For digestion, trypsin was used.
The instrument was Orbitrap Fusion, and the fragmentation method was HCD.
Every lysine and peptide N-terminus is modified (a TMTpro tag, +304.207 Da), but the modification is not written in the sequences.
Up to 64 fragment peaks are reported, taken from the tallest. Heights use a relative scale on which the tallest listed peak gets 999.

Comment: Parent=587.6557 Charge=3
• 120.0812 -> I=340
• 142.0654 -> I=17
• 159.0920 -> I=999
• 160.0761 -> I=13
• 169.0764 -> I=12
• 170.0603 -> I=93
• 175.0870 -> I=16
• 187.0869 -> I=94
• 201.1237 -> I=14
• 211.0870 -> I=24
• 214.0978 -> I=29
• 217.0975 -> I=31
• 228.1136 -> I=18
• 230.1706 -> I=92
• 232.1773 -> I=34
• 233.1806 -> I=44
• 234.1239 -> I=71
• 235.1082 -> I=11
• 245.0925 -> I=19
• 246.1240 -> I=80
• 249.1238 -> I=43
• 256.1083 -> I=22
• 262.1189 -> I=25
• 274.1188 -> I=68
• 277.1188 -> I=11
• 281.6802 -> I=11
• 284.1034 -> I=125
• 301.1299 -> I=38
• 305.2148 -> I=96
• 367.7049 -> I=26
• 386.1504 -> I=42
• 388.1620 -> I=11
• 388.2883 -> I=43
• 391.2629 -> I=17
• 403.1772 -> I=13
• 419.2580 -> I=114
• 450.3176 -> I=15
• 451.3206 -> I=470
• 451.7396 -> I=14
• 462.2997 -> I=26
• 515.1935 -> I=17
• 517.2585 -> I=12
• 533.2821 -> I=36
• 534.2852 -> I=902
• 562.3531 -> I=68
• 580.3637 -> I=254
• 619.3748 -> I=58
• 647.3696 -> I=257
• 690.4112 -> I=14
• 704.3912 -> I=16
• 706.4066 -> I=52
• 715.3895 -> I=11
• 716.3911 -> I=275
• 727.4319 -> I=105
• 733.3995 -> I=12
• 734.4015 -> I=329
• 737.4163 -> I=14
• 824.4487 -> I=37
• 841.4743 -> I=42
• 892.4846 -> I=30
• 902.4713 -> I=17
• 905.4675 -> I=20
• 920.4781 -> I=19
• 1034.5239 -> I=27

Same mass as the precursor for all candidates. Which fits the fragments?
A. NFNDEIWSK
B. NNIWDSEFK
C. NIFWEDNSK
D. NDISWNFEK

(D)
Totals of matched b and y ions: 2 for A, 4 for B, 2 for C and 10 for D.

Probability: 99%
Marked peaks: Imm-W at 159.09, b(2) at 534.29, y(1) at 451.32, Imm-F at 120.08, b(4) at 734.40, b(4)-H2O at 716.39, b(3) at 647.37, y(2) at 580.36, b(1) at 419.26, y(3) at 727.43, tag ion at 305.21, SW-CO internal at 246.12, NF-CO internal at 234.12, y(2)-H2O at 562.35, SW internal at 274.12, a(3) at 619.37, a(4) at 706.41, FE-CO internal at 249.12, y(4) at 841.47, WN internal at 301.13, y(4)-NH3 at 824.45, a(5) at 892.48, b(6) at 1034.52, NF internal at 262.12, SW-H2O internal at 256.11, b(5) at 920.48, b(5)-H2O at 902.47, a(1) at 391.26, IS internal at 201.12, b(2)-NH3 at 517.26, y(2)-H2O++ at 281.68, SWN internal at 388.16, FE internal at 277.12